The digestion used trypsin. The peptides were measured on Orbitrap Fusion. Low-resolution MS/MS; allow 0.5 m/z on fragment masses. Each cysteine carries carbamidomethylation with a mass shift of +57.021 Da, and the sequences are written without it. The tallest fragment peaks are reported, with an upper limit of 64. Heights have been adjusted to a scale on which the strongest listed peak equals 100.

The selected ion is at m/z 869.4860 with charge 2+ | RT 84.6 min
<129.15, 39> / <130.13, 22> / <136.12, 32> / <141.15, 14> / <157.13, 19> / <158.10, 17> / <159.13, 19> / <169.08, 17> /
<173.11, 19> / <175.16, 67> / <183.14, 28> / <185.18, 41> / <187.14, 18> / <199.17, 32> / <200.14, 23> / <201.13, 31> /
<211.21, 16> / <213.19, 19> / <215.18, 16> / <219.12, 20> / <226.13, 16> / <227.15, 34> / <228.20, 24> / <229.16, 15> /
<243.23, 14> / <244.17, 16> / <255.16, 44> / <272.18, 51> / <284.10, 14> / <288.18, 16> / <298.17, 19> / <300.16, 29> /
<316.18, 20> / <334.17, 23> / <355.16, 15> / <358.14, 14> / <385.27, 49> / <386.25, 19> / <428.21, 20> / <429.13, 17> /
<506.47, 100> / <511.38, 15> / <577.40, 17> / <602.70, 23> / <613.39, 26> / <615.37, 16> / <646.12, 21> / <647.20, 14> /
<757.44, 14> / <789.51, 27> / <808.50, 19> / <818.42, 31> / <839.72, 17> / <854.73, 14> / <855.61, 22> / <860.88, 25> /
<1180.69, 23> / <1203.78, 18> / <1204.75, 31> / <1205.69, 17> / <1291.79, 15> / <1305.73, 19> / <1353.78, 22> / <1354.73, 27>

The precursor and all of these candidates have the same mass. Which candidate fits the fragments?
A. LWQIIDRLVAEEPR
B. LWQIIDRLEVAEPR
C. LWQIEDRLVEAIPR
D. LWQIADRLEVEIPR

The answer is D, LWQIADRLEVEIPR. Matched fragment ions of the b and y series: 4 for A, 4 for B, 7 for C and 9 for D.

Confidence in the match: secure
Explained peaks: y1 175.16, y3 385.27, y5 613.39, y7 855.61, y8^2 506.47, b2 300.16, b3 428.21, b11 1353.78, y1-18 157.13, y2-17 255.16, y10-17 1180.69, y2 or a2 272.18, immonium W 159.13